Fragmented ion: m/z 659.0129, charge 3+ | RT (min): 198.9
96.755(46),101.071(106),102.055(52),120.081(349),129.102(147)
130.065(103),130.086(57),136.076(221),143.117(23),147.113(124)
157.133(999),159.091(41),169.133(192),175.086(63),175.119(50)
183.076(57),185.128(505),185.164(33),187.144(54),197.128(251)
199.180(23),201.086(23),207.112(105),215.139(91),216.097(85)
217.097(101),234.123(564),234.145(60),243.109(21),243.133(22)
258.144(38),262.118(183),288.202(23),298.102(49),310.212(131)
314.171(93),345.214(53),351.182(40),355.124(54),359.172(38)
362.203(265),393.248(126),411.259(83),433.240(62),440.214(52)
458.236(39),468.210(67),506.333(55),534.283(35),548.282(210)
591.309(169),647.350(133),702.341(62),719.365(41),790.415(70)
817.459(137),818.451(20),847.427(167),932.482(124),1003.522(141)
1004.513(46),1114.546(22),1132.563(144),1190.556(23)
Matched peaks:
147.113	y1 +K
362.203	y3 +SQ
433.240	y4 +A
534.283	y5 +T
591.309	y6 +G
719.365	y7 +Q
790.415	y8 +A
847.427	y9 +G
262.118	b2 +NF
359.172	b3 +P
458.236	b4 +V
129.102	y1-H2O
130.086	y1-NH3
258.144	y2-NH3
702.341	y7-NH3
351.182	y7-H2O²⁺
234.123	a2
310.212	internal PVI
411.259	internal PVIT
101.071	Imm-Q
120.081	Imm-F
Proposed sequence: NFPVITITNQGAQGTASQK (confidence 99%)
Calculated mass: 1974.0171 Da; Explained intensity: 37%; Bonds covered: 11 of 18; Protein match: Aminopeptidase (TRIADDRAFT_36517, B3S7T8); Observed mass: 1974.017 Da; Residues the ladder does not order: N1-F2, I5-Q10, S17-Q18
Another precursor seems to contribute: AIEADGLVWGASK (2+, m/z 658.85): b2 185.128, y2 234.145, b3 314.171, y5 548.282, y6 647.350, y8 817.459, y9 932.482, y10 1003.522, y11 1132.563

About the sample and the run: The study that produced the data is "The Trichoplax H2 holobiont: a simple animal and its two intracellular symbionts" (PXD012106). Species of origin: Trichoplax sp. H2. Sample details: material: whole animals. Protease used: trypsin. These are HCD spectra acquired on Q Exactive.